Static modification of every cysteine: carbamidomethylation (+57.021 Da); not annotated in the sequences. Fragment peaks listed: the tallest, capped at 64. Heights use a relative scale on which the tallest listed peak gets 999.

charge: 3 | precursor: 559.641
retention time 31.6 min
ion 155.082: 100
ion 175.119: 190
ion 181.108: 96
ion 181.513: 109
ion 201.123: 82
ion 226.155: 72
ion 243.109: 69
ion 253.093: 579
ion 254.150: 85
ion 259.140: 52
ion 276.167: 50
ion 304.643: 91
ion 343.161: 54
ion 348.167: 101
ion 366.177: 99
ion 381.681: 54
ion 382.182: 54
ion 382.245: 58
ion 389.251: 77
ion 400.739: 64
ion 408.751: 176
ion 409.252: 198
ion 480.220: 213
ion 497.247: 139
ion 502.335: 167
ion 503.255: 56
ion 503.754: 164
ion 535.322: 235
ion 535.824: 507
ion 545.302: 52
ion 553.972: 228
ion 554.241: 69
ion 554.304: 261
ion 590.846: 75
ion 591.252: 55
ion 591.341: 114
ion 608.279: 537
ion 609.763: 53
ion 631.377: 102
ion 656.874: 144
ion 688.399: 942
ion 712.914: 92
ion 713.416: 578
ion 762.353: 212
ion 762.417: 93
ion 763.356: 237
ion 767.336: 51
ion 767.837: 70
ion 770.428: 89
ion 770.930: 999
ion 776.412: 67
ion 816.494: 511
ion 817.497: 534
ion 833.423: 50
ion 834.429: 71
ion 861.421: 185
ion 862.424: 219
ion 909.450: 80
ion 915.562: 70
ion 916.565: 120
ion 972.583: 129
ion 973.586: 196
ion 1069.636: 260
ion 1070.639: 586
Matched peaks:
mz,ion
175.12,y1
276.17,y2
389.25,y3
502.34,y4
631.38,y5
688.40,y6
816.49,y7
408.75,y7^2
915.56,y8
972.58,y9
1069.64,y10
535.32,y10^2
712.91,y13^2
770.43,y14^2
253.09,b2
366.18,b3
480.22,b4
608.28,b5
304.64,b5^2
762.35,b7
381.68,b7^2
861.42,b8
259.14,y2-NH3
348.17,b3-H2O
591.25,b5-NH3
833.42,a8
155.08,internal-PG
243.11,internal-NQ
254.15,internal-PGV
343.16,internal-DLN
382.25,internal-PGVK
817.50,y7 isotope
ID: HDLNQPGVKGELLTR, probability 99%
Modifications: none | Elemental formula: C72H121N23O23 | Protein's organism: Chlamydomonas reinhardtii | Residues whose order the peaks leave open: none

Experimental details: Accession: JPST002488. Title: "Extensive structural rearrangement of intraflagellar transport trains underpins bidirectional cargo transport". Organism of origin: Chlamydomonas reinhardtii. Sample conditions: strain: CC-4422 (dhc1b-3, mt+); genotype: dhc1b-3 temperature-sensitive dynein-2 heavy chain mutant; material: cilia; treatment: 34 °C for 10 hours, in situ DSSO cross-linking; medium: Tris-acetate-phosphate (TAP); extract: DSSO cross-linked peptides, size exclusion chromatography fraction; fraction: SEC B12. Protease: trypsin. These spectra were measured on Orbitrap Eclipse.